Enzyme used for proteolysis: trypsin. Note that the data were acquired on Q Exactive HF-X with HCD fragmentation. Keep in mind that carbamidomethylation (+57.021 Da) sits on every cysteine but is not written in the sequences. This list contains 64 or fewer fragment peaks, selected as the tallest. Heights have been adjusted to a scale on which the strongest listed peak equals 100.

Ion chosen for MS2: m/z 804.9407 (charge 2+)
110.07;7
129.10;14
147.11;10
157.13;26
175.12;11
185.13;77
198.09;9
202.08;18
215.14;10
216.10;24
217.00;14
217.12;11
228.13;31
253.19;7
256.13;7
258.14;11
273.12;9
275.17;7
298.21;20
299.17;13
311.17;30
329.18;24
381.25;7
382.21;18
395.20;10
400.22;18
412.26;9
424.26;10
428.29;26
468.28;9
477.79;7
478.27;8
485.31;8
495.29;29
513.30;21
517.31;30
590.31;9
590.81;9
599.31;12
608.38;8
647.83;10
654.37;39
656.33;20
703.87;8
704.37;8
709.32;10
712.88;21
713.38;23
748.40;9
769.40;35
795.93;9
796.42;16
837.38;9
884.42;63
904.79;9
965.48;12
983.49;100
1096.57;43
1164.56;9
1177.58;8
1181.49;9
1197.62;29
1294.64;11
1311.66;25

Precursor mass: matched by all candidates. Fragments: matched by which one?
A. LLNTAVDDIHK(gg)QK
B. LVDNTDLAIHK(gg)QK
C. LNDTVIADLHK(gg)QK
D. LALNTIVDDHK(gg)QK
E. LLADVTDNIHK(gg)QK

D
The b and y ion matches total 7 for A, 5 for B, 6 for C, 18 for D and 8 for E.

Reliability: firm
Annotated peaks:
983.49,y7
185.13,b2
884.42,y6
1096.57,y8
654.37,y4
769.40,y5
228.13,internal LN
517.31,y3
311.17,internal LNT-H2O
1197.62,y9
495.29,b5-H2O
157.13,a2
1311.66,y10
329.18,internal LNT
216.10,internal NT
713.38,y11 2+ iso1
513.30,b5
712.88,y11 2+
298.21,b3
656.33,y10 2+
400.22,internal ALNT
796.42,precursor-NH3 2+
129.10,y1-H2O
299.17,internal ALN
965.48,y7-H2O
599.31,y9 2+
1294.64,y10-NH3
258.14,y2-NH3
647.83,y10-NH3 2+
147.11,y1
215.14,internal TI
748.40,y12 2+
412.26,b4
795.93,precursor-H2O 2+
198.09,internal NT-H2O
590.81,y9-H2O 2+ iso1
590.31,y9-H2O 2+
704.37,y11-NH3 2+
608.38,b6-H2O
485.31,a5
703.87,y11-H2O 2+
275.17,y2
110.07,imm(H)